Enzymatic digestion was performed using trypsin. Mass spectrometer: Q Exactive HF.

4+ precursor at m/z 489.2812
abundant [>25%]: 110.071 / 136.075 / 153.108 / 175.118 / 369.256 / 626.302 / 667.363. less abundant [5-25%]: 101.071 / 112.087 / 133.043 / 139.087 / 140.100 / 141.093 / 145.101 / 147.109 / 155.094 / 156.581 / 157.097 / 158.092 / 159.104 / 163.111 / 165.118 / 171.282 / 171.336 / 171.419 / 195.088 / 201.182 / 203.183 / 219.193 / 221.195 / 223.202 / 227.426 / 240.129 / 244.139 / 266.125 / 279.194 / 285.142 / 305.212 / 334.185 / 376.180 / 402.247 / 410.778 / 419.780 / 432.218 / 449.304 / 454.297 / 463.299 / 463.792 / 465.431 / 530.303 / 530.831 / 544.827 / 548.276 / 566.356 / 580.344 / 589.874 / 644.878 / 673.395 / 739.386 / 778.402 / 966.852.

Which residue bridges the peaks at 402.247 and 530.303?
Here the gap is 128.056, a match for glutamine (Q) with its residue mass of 128.059.

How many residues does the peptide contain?
11 amino acid residues.

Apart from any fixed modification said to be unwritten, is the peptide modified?
Affirmative: an iTRAQ 8-plex tag on the N-terminus and an iTRAQ 8-plex tag on K1.

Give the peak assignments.
101.071 = imm Q; 110.071 = imm H; 112.087 = imm R-NH3; 136.075 = imm Y; 158.092 = y1-NH3; 175.118 = y1; 266.125 = internal QH; 305.212 = cleaved tag; 334.185 = y5++; 369.256 = b1++; 402.247 = y3; 410.778 = b2-H2O++; 419.780 = b2++; 454.297 = b3-H2O++; 463.299 = b3++; 530.303 = y4; 544.827 = b4++; 580.344 = b5++; 667.363 = y5; 778.402 = y6-NH3

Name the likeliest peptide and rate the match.
(itraq8)-K(itraq8)TSYAQHQQVR, very strong, 99%

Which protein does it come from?
40S ribosomal protein S3a (A0A8C2SK28), residues 149 to 159; number of other genes with the same peptide: 5.

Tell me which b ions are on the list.
b1, b2, b3, b4 and b5.

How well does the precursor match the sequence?
Against the calculated m/z of 489.2824, the error is -2.5 ppm.